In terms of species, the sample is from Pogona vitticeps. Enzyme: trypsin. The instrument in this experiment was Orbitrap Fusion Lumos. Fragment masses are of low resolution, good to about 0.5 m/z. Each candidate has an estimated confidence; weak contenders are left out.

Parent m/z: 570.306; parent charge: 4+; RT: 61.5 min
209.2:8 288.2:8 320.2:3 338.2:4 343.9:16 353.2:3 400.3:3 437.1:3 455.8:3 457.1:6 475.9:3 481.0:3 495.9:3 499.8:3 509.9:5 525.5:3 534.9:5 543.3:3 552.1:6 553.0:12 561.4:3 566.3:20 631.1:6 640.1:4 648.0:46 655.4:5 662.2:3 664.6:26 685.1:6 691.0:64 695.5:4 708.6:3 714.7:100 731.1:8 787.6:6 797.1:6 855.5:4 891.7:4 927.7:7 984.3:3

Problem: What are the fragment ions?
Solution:
ion	m/z
y2 +LR	288.2
y5++ +LRE	343.9
y12++	731.1
y13++ +L	787.6
y16+++ +PNR	648.0
y17+++ +E	691.0
y18+++ +A	714.7
b2 +HA	209.2
b3 +E	338.2
b6++ +PNR	353.2
b9++ +LAE	509.9
b11++ +LF	640.1
b14++ +QGE	797.1
b17+++ +LRE	664.6
y3-NH3	400.3
y7-NH3	855.5
b3-H2O	320.2

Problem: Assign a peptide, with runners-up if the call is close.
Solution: HAEPNRLAELFQGELRELR
Est. probability: 0.99

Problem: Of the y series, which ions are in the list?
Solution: y2, y5, y12, y13, y16, y17 and y18.